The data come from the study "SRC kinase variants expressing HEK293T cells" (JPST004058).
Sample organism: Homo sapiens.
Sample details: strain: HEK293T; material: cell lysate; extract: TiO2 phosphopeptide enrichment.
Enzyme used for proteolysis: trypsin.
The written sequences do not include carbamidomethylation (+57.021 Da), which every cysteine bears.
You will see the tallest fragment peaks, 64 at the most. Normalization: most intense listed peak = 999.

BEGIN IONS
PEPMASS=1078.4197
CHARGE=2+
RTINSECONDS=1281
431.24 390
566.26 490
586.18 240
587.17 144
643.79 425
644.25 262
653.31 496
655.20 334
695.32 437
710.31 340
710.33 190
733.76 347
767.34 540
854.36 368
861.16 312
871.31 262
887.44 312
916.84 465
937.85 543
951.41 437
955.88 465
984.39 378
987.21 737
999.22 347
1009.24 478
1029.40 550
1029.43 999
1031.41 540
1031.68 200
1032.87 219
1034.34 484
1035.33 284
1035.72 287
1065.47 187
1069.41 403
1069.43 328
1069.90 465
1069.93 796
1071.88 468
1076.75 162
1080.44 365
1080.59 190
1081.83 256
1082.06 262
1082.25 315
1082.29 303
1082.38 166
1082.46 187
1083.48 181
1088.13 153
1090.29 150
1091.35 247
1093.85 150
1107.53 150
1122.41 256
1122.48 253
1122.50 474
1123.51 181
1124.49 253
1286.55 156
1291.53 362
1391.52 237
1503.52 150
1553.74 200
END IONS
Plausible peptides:
- MGGPY[Phospho]GGGNYGPGGSGGSGGYGGR: 75%
- MGGPYGGGNY[Phospho]GPGGSGGSGGYGGR: 15%
Taxon: Homo sapiens
Measured neutral mass: 2154.825 Da
What each peak is, taking the likeliest candidate:
mz,ion
566.26,y(6)
653.31,y(7)
710.33,y(8)
767.34,y(9)
854.36,y(10)
1065.47,y(13)
1122.50,y(14)
955.88,y(21)++
984.39,y(22)++
586.18,b(5)
1034.34,b(10)
1091.35,b(11)
1503.52,b(17)
951.41,y(12)-NH3
1029.43,prec-H3PO4++
1069.41,prec-H2O++
1069.90,prec-NH3++